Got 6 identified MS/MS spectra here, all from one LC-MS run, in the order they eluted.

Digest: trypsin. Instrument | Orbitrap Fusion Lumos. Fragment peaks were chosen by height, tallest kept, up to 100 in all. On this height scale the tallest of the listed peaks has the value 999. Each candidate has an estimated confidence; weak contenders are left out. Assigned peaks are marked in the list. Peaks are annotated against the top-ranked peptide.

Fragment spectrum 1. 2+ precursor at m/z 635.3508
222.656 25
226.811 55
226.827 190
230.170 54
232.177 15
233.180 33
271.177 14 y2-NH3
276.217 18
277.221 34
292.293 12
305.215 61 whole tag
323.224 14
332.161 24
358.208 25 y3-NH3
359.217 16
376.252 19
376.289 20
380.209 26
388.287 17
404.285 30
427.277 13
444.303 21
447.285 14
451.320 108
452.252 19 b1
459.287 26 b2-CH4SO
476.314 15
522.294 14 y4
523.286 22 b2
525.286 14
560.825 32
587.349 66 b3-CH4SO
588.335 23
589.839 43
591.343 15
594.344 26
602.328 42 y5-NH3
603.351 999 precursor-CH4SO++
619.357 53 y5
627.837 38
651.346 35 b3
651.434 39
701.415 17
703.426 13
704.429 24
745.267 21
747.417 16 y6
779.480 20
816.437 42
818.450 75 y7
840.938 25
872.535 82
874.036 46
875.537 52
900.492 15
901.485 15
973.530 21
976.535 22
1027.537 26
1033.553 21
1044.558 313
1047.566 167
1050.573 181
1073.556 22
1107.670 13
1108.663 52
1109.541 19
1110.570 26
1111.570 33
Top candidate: [TMTpro]-M[Oxidation]AQPFSLR (90%)
Matched intensity: 39% | Cleavages seen: 4 of 7

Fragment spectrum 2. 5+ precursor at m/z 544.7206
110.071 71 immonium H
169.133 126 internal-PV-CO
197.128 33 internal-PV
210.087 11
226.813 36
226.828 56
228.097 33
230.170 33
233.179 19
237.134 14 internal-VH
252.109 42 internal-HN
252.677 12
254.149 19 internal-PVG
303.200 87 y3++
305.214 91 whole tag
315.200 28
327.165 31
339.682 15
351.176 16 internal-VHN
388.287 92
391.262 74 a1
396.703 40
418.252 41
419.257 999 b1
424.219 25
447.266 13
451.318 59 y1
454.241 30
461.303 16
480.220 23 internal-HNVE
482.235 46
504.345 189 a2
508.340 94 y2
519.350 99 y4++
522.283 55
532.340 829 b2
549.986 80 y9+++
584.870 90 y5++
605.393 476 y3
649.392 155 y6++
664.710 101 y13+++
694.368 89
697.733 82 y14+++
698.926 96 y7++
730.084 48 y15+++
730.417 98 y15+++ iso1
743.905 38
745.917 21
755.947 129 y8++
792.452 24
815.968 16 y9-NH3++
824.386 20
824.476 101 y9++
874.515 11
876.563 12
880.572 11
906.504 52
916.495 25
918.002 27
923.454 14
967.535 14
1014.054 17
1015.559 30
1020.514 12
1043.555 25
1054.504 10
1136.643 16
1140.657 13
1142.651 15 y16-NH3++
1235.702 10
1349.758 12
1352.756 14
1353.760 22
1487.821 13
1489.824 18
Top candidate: [TMTpro]-NIPVGSTVHNVEMK[TMTpro]PGK[TMTpro] (99%)
Matched intensity: 78% | Cleavages seen: 13 of 16

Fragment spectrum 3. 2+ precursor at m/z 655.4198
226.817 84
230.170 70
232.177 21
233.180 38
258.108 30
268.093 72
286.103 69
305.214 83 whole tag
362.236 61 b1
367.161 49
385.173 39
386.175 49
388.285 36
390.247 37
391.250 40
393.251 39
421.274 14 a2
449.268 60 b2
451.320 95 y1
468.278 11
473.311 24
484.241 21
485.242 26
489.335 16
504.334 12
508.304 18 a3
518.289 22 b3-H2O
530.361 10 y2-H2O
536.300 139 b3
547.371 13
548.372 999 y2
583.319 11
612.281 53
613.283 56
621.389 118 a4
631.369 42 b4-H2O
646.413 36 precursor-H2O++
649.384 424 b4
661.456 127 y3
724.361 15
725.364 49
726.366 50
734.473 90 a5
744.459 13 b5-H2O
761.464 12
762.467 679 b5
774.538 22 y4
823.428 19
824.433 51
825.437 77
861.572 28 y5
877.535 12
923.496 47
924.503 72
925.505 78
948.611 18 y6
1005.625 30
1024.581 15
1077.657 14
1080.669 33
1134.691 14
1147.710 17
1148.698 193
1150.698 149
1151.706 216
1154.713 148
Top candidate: [TMTpro]-GSSLLPK[TMTpro] (99%)
Matched intensity: 58% | Cleavages seen: 6 of 6

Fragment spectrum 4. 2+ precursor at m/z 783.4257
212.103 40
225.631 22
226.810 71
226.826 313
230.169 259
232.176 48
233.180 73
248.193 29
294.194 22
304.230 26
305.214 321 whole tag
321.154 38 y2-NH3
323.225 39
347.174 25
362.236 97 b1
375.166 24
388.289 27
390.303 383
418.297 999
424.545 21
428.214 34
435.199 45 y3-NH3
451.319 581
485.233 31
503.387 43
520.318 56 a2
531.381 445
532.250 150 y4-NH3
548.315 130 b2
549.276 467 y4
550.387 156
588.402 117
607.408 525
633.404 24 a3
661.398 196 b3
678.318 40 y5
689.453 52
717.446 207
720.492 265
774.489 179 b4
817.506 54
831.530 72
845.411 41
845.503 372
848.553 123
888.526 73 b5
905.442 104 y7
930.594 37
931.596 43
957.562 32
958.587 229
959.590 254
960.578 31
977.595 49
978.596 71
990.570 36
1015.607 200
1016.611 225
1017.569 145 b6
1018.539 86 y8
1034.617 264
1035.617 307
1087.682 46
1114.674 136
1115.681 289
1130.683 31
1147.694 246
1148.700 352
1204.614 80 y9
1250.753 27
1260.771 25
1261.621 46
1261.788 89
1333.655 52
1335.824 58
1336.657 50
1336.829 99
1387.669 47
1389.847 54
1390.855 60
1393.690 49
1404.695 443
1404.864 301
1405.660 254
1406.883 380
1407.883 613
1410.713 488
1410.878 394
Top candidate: [TMTpro]-GWLLNEPNYR (90%)
Matched intensity: 16% | Cleavages seen: 6 of 9
Probable co-eluting peptide: [TMTpro]-IIGEQLGVK[TMTpro]/2 at m/z 783.00, with y1 451.32, b2 531.38, y2 550.39, b3 588.40, y3 607.41, b4 717.45, y4 720.49, b5 845.50, y5 848.55, b6 958.59, y6 977.60, b7 1015.61, y7 1034.62, b8 1114.67, y8 1147.69

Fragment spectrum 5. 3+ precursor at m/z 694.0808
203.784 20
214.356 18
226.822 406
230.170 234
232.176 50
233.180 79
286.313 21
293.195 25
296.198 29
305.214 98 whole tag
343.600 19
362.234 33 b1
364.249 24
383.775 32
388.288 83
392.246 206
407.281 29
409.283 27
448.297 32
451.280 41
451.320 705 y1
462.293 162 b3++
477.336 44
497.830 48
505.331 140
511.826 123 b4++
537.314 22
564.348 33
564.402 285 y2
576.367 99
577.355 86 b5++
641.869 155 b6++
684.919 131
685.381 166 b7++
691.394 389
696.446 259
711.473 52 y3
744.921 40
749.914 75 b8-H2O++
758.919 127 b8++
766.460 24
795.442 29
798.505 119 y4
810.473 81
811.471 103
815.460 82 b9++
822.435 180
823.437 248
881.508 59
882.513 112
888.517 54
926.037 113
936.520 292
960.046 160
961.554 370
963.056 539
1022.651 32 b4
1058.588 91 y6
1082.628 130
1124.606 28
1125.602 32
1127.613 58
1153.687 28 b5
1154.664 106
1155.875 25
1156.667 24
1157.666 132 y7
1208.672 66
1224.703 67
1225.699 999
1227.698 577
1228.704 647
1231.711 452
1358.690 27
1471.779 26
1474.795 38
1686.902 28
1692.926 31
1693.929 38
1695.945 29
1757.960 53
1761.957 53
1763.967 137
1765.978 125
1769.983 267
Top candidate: [TMTpro]-GK[TMTpro]EVMESFIK[TMTpro] (99%)
Matched intensity: 22% | Cleavages seen: 8 of 9
Probable co-eluting peptide: [TMTpro]-SLADMIK[TMTpro]/2 at m/z 693.42, with b2 505.33, b3 576.37, b4 691.39, y4 810.47, b5 822.44, y5 881.51

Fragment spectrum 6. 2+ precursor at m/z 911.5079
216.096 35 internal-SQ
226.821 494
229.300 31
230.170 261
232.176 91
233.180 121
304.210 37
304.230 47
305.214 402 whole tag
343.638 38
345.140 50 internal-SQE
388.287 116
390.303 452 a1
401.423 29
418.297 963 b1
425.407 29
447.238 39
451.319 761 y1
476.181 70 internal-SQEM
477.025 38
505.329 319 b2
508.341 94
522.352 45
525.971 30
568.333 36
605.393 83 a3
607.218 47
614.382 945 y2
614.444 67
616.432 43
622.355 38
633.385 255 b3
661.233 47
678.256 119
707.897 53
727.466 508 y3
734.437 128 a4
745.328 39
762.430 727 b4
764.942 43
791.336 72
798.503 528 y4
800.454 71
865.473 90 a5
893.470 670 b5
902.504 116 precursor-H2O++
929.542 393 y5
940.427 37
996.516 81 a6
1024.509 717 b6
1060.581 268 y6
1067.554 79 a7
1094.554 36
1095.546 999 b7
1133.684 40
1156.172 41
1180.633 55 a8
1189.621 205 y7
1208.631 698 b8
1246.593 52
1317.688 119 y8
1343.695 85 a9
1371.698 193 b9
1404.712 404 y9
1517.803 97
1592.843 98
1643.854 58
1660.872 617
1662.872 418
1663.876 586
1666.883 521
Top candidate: [TMTpro]-ISQEMMALYK[TMTpro] (99%)
Matched intensity: 70% | Cleavages seen: 9 of 9